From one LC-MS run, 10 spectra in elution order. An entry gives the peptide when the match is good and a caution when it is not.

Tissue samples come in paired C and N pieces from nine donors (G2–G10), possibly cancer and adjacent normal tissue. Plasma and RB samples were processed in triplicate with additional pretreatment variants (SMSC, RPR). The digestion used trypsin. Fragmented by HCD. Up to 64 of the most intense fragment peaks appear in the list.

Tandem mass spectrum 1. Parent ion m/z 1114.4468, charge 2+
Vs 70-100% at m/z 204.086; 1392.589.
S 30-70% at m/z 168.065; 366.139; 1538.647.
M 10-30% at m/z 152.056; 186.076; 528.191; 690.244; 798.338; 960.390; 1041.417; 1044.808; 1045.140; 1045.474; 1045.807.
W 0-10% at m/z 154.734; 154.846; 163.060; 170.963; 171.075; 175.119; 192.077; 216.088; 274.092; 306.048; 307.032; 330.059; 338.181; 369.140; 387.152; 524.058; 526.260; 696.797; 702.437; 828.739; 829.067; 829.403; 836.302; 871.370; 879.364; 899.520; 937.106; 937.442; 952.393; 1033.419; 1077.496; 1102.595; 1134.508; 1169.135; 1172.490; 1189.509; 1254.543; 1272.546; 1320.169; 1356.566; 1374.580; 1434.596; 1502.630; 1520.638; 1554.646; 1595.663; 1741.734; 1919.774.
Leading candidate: EEQYNSTYR, glycosylated (about 1038 Da of glycan, composition uncertain) - 90%
Measured neutral mass: 2226.879 Da
Fragment assignments:
- ox HexNAc, 204.086
- Y1, 1392.589
- Y1+Fuc, 1538.647
- ox HexHexNAc, 366.139
- ox HexNAc-2H2O, 168.065
- ox HexNAc-H2O, 186.076
- Y4++, 960.390
- Y5++, 1041.417
- ox Hex2HexNAc, 528.191
- Y2++, 798.338
- Y0, 1189.509
- Y3++, 879.364
- Y2, 1595.663
- y1, 175.119
- Y1++, 696.797
- b3-H2O, 369.140
- Y2+Fuc, 1741.734
- y2, 338.181
- y4, 526.260
- b3, 387.152
- Y2+Fuc++, 871.370
- Y4, 1919.774

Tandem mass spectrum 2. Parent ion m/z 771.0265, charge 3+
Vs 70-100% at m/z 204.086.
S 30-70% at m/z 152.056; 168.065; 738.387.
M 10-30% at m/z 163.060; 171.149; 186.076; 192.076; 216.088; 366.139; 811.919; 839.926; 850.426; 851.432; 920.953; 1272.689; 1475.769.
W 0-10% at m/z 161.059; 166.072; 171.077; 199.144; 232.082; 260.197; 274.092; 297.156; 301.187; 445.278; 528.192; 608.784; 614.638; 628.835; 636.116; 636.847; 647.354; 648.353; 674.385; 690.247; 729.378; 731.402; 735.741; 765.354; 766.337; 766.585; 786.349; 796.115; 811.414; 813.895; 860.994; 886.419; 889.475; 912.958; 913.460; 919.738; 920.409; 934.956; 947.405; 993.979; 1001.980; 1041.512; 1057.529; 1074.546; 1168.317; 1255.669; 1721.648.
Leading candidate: VVAN[Glycan:HexNAc2Hex3Fuc1]GTGTQGQLK - 90%
Monoisotopic mass: 2310.0585 Da; Precursor error: -0.4 ppm; Matched intensity: 61%; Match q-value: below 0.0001; Measured neutral mass: 2310.058 Da; Stretches of unproven order: A3-N4, G5-T6, T8-Q9, G10-Q11, L12-K13
Fragment assignments:
- ox HexNAc, 204.086
- Y1++, 738.387
- ox HexNAc-2H2O, 168.065
- Y2++, 839.926
- ox HexHexNAc, 366.139
- Y1, 1475.769
- ox HexNAc-H2O, 186.076
- Y0, 1272.689
- a2, 171.149
- Y3++, 920.953
- Y1+Fuc++ iso1, 811.919
- Y1+Fuc++, 811.414
- Y0++, 636.847
- y9, 889.475
- Y2+Fuc++ iso1, 913.460
- ox Hex2HexNAc, 528.192
- Y4++, 1001.980
- y7, 731.402
- b2, 199.144
- y11, 1074.546
- y11-NH3, 1057.529
- Y2+Fuc++, 912.958
- y4, 445.278
- y2, 260.197
- y6, 674.385

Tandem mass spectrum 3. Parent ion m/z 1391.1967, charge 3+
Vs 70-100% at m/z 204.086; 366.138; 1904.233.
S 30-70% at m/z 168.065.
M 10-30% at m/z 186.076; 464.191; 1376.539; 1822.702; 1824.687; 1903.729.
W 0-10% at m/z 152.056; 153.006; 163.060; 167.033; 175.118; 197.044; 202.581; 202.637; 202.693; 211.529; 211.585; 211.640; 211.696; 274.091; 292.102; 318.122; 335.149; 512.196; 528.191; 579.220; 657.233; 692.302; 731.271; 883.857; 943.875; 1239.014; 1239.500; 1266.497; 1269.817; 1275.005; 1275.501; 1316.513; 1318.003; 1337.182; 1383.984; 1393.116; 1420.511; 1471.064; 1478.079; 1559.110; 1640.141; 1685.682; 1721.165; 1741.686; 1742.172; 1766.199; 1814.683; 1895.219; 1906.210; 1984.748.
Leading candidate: C[Carbamidomethyl]DSGFALDSEERNC[Carbamidomethyl]TDIDEC[Carbamidomethyl]R carrying about 1623 Da of N-glycan of unsettled composition - 90%
Measured neutral mass: 4170.568 Da
Fragment assignments:
- ox HexHexNAc, 366.138
- ox HexNAc, 204.086
- ox HexNAc-2H2O, 168.065
- ox HexNAc-H2O, 186.076
- Y1++, 1376.539
- y3, 464.191
- y5, 692.302
- y2, 335.149
- Y4++, 1640.141
- ox Hex2HexNAc, 528.191
- Y5++, 1721.165
- y1, 175.118
- Y2++, 1478.079
- Y0++ iso1, 1275.501
- Y3++, 1559.110
- y4, 579.220
- Y0++, 1275.005
- y2-NH3, 318.122

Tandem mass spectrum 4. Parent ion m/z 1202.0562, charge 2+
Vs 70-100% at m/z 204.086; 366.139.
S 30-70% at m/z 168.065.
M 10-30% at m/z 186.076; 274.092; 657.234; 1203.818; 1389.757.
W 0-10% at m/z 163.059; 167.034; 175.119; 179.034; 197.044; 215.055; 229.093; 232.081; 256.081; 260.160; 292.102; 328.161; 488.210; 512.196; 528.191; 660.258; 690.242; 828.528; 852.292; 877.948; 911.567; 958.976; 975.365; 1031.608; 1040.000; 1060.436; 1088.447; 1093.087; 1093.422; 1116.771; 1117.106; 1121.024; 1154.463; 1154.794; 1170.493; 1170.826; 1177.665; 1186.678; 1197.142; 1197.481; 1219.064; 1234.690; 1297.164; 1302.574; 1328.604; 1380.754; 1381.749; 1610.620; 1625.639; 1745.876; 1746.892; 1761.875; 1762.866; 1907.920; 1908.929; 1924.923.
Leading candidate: NNVITLNITGK, glycosylated (about 1216 Da of glycan, composition uncertain) - 90%
Measured neutral mass: 2402.098 Da
Fragment assignments:
- ox HexNAc, 204.086
- ox HexHexNAc, 366.139
- ox HexNAc-2H2O, 168.065
- ox HexNAc-H2O, 186.076
- Y1, 1389.757
- ox Hex2HexNAc, 528.191
- Y4++, 958.976
- Y5++, 1040.000
- b3, 328.161
- b2, 229.093
- Y0, 1186.678
- Y3++, 877.948

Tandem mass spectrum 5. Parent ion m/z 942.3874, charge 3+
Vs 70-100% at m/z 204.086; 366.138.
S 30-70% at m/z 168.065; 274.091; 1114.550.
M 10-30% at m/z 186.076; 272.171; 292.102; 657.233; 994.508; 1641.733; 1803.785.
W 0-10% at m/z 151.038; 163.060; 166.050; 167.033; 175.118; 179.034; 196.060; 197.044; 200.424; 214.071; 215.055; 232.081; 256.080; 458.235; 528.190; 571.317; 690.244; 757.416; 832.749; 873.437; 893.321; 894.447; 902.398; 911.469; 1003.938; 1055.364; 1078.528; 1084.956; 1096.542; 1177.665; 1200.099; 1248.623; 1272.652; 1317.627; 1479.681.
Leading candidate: no confident match
Measured neutral mass: 2824.140 Da

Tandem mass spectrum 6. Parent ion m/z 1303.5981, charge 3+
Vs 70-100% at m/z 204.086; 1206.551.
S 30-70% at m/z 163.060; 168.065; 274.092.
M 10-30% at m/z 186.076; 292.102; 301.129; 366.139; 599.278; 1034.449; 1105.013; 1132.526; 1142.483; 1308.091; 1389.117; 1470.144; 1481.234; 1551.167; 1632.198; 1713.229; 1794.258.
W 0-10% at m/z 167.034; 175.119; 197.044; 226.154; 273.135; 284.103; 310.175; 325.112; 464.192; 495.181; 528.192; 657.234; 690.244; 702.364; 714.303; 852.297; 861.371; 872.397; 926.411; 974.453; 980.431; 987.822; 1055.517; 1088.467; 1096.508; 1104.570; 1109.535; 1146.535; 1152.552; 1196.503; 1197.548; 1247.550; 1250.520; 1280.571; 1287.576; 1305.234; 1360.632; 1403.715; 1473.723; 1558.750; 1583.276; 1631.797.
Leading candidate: unknown
Measured neutral mass: 3907.772 Da

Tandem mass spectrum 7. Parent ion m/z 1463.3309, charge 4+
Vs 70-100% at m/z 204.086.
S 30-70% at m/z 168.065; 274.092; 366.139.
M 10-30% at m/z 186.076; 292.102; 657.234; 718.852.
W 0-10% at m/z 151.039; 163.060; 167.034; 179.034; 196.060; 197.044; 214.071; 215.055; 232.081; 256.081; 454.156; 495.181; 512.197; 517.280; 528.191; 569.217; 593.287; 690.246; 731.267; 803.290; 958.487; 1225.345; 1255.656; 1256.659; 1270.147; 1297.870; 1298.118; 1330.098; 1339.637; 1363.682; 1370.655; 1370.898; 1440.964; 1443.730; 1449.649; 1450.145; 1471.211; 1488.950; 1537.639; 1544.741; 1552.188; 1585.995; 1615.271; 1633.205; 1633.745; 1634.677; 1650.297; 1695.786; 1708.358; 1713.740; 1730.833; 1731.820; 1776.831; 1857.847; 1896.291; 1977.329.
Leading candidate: unknown
Measured neutral mass: 5849.294 Da

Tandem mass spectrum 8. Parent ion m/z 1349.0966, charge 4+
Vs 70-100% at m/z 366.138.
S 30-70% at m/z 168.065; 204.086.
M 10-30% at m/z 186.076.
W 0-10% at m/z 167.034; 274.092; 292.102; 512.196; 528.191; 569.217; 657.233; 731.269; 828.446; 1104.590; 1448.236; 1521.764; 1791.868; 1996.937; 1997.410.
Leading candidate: no peptide assigned
Measured neutral mass: 5392.357 Da

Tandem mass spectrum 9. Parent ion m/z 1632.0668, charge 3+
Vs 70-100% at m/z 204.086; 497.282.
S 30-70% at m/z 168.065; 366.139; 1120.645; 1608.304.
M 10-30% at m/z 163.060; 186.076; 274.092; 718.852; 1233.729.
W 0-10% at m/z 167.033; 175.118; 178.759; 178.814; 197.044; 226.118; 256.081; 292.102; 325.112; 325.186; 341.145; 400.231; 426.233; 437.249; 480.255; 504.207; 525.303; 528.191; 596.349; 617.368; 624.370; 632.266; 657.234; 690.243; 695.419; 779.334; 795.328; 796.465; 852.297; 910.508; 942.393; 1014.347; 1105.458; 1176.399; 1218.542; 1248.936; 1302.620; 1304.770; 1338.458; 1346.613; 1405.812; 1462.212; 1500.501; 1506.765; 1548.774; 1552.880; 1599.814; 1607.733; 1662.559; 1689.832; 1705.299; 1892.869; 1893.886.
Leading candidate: YPQDYQFYIQNFTALPLNTVVPPQR plus an N-glycan near 1882 Da; its composition is open - 90%
Measured neutral mass: 4893.179 Da
Fragment assignments:
- ox HexNAc, 204.086
- y4, 497.282
- y10, 1120.645
- ox HexHexNAc, 366.139
- ox HexNAc-2H2O, 168.065
- Y1++, 1608.304
- ox HexNAc-H2O, 186.076
- ox NeuAc-H2O, 274.092
- y11, 1233.729
- ox HexHexNAcNeuAc, 657.234
- ox Hex2HexNAc, 528.191
- y5, 596.349
- ox NeuAc, 292.102
- int. PLNTVV, 624.370
- y13, 1405.812
- y12, 1304.770
- int. PQD, 341.145
- y4-NH3, 480.255
- b9, 1218.542
- Y0++, 1506.765
- y1, 175.118
- b4, 504.207
- b7, 942.393
- b8, 1105.458
- b6, 795.328
- b15 iso1, 1893.886
- y8, 910.508
- y14, 1552.880
- int. PQ, 226.118
- y7, 796.465
- y3, 400.231
- y6, 695.419
- int. PQDYQ, 632.266
- int. PQDYQF, 779.334
- b15, 1892.869
- b10, 1346.613
- int. PLNT, 426.233
- int. PLNTV, 525.303
- int. PLN, 325.186
- y11++, 617.368

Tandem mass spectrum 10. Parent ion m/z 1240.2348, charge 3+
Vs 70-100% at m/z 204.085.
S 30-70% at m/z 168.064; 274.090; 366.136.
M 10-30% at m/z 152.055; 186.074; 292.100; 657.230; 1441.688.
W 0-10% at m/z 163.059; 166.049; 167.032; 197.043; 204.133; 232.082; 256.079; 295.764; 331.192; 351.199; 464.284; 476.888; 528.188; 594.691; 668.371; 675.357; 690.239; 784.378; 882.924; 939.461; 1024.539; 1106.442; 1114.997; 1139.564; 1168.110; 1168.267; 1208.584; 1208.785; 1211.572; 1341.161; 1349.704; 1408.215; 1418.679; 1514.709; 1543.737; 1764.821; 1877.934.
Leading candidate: GTEVNTTVIGENDPIDEVQGFLFGK carrying about 1038 Da of N-glycan of unsettled composition, taking the precursor as the M+1 isotope peak - 90%
Measured neutral mass: 3717.683 Da
Fragment assignments:
- ox HexNAc, 204.085
- ox HexHexNAc, 366.136
- ox HexNAc-2H2O, 168.064
- ox HexNAc-H2O, 186.074
- Y1++, 1441.688
- ox Hex2HexNAc, 528.188
- y6, 668.371
- y2, 204.133
- y16, 1764.821
- y12, 1349.704
- Y1+Fuc++, 1514.709
- y4, 464.284
- y16++, 882.924
- y17, 1877.934
- y3, 351.199
- y10, 1139.564
- y9, 1024.539
- b8-H2O, 784.378
- y12++, 675.357
- y17++, 939.461